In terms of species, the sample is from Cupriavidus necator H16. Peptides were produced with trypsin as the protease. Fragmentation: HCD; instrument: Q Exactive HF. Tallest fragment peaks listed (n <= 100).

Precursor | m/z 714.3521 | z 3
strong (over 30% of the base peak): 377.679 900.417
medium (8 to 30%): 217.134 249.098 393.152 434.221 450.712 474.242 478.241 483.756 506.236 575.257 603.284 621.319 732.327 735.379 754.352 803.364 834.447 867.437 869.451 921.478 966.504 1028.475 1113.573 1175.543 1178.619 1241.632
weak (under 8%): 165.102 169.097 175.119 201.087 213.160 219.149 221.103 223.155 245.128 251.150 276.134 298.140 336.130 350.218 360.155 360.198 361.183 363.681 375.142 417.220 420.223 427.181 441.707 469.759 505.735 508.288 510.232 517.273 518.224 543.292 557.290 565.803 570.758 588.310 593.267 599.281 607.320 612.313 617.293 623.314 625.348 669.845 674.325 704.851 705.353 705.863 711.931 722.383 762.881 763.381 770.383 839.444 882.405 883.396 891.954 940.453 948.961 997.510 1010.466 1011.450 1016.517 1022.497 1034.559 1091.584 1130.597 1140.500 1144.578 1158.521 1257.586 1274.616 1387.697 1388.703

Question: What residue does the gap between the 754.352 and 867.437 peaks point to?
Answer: Observed 113.085, residue mass 113.084, matched to leucine or isoleucine (L/I).

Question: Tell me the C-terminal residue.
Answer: It is arginine (R).

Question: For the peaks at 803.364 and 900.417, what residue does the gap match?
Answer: The gap comes to 97.053. The residue that fits is proline (P), residue mass 97.053.

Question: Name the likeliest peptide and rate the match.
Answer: PFDGTVHLVFQPAEEGGGGAR (99%)

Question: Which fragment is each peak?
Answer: 169.10 (internal-PA) | 175.12 (y1+) | 201.09 (internal-AE) | 213.16 (internal-LV) | 217.13 (a2+) | 223.16 (internal-HL-CO) | 245.13 (b2+) | 251.15 (internal-HL) | 276.13 (internal-FQ) | 298.14 (internal-PAE) | 350.22 (internal-VHL) | 360.16 (b3+) | 360.20 (y4+) | 377.68 (b7++) | 417.22 (y5+) | 427.18 (internal-PAEE) | 434.22 (b8++) | 441.71 (y10-H2O++) | 450.71 (y10++) | 474.24 (y6+) | 483.76 (b9++) | 505.74 (y11-H2O++) | 518.22 (b5+) | 557.29 (b10++) | 599.28 (b6-H2O+) | 603.28 (y7+) | 612.31 (b11-H2O++) | 617.29 (b6+) | 621.32 (b11++) | 669.85 (b12++) | 732.33 (y8+) | 754.35 (b7+) | 762.88 (y15++) | 763.38 (y15++ 13C) | 803.36 (y9+) | 839.44 (a8+) | 867.44 (b8+) | 882.41 (y10-H2O+) | 883.40 (y10-NH3+) | 900.42 (y10+) | 940.45 (y19-NH3++) | 948.96 (y19++) | 966.50 (b9+) | 1010.47 (y11-H2O+) | 1011.45 (y11-NH3+) | 1022.50 (y20++) | 1028.48 (y11+) | 1113.57 (b10+) | 1158.52 (y12-NH3+) | 1175.54 (y12+) | 1241.63 (b11+) | 1257.59 (y13-NH3+) | 1274.62 (y13+) | 1387.70 (y14+) | 1388.70 (y14+ 13C)

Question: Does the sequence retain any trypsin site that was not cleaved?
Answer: No missed sites.

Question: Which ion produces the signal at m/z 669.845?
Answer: The ion at m/z 669.845 is b12++, corresponding to the first 12 residues (PFDGTVHLVFQP), charge 2+.

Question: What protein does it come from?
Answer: Amidohydrolase (hipO, Q0K6J8), residues 122 to 142.

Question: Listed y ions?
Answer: y1, y4, y5, y6, y7, y8, y9, y10, y11, y12, y13, y14, y15, y19 and y20.